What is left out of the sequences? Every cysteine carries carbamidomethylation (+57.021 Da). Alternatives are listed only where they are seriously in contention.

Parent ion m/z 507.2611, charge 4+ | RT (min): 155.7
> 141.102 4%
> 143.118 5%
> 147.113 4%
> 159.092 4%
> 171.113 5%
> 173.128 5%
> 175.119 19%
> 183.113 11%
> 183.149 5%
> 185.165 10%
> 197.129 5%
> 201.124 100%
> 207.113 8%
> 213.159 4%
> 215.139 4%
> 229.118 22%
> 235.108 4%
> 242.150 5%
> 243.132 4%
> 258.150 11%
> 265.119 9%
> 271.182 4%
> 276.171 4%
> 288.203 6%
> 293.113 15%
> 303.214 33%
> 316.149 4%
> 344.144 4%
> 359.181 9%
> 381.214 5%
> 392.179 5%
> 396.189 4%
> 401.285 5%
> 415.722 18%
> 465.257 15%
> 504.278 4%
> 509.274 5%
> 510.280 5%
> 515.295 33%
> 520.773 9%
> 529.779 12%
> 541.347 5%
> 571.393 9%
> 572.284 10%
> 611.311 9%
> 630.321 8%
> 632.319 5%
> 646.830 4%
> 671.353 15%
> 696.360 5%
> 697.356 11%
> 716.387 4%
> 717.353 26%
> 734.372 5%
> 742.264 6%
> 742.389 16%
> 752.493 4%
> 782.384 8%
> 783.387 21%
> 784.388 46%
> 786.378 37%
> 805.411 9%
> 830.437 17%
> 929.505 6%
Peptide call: FKEISEAYEVLSDPDKR
Confidence: 99%
Modifications: none
Theoretical neutral mass: 2025.0055 Da
Precursor error: +4.8 ppm
Explained intensity: 35%
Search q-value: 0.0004
Measured neutral mass: 2025.015 Da
Ion assignments: 175.12 y1 | 258.15 y4²⁺ | 276.17 b2 | 303.21 y2 | 316.15 LSD internal | 359.18 y6²⁺ | 392.18 YEV internal | 415.72 y7²⁺ | 465.26 y8²⁺ | 515.30 y4 | 520.77 y9-H2O²⁺ | 529.78 y9²⁺ | 611.31 y10²⁺ | 630.32 y5 | 646.83 y11²⁺ | 717.35 y6 | 734.37 b6 | 805.41 b7 | 830.44 y7 | 929.51 y8

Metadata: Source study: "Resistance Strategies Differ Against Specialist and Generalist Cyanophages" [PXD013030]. Sample conditions: organism: Synechococcus; treatment: cyanophage infection. The peptides result from digestion with trypsin. The instrument was Q Exactive, and the fragmentation method was HCD.